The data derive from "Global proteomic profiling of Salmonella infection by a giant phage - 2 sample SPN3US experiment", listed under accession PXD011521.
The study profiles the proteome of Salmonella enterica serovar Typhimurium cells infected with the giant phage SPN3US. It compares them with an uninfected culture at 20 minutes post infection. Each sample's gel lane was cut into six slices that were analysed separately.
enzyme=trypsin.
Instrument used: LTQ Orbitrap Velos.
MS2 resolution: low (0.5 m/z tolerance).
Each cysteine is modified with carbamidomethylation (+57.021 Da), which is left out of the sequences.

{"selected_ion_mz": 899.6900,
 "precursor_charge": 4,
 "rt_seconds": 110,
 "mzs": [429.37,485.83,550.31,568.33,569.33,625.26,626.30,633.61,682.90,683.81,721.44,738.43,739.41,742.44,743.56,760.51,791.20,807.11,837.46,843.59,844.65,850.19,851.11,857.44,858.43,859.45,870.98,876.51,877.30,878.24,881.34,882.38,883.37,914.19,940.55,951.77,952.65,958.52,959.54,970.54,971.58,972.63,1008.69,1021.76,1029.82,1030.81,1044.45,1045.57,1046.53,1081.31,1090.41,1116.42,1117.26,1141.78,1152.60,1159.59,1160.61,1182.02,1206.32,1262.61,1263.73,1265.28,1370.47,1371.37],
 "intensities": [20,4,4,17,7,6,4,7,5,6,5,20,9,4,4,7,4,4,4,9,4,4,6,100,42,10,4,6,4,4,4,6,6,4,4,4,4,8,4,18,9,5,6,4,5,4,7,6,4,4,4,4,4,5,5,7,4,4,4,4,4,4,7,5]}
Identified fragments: y7 at 760.51, y8 at 857.44, y8^2 at 429.37, y9 at 970.54, y9^2 at 485.83, y19^2 at 1008.69, b5 at 568.33, b6 at 625.26, b7 at 738.43, b11 at 1152.60, y7-H2O at 742.44, b5-H2O at 550.31, b5+i at 569.33, b7+i at 739.41, y8+i at 858.43, y9+i at 971.58
Possible sequences:
- [+26.0157]-EANNLGIPVFAIVDTNSDPDGVDFVIPGNDDAIR - 0.35
Neutral mass: 3594.731 Da